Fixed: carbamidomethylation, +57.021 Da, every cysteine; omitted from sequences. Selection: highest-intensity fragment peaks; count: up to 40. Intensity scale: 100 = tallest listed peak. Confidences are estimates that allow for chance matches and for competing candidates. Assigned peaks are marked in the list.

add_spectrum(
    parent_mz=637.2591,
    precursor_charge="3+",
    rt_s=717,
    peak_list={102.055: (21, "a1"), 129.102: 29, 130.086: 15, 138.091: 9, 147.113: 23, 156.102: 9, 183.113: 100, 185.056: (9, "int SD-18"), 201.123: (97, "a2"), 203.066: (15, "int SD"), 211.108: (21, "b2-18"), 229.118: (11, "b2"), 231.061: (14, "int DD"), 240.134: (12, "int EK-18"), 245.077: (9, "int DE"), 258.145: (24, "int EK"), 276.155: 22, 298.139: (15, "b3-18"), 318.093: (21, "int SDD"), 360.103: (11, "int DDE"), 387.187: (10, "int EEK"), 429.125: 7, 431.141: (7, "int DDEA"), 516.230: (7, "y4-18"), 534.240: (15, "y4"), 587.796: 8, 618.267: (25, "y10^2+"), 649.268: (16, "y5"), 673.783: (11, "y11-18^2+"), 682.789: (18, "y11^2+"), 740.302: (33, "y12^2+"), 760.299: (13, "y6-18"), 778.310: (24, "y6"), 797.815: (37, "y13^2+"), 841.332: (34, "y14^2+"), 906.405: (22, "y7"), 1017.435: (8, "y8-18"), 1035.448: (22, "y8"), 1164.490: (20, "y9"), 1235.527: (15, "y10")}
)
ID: EVSDDEAEEKEDKEEE
Confidence in the match: 99%
Mods: none
Chemical formula: C75H116N18O40
Explained intensity: 74%
From protein: Heat shock protein HSP 90-alpha (HSP90AA1, P07900)
Protein's organism: Homo sapiens
Neutral mass: 1908.755 Da

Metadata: Sample from Homo sapiens. Conditions of this sample: material: T lymphocyte nuclei; silac mix: resting vs IL-2 stimulated 5 min. Ions fragmented via HCD.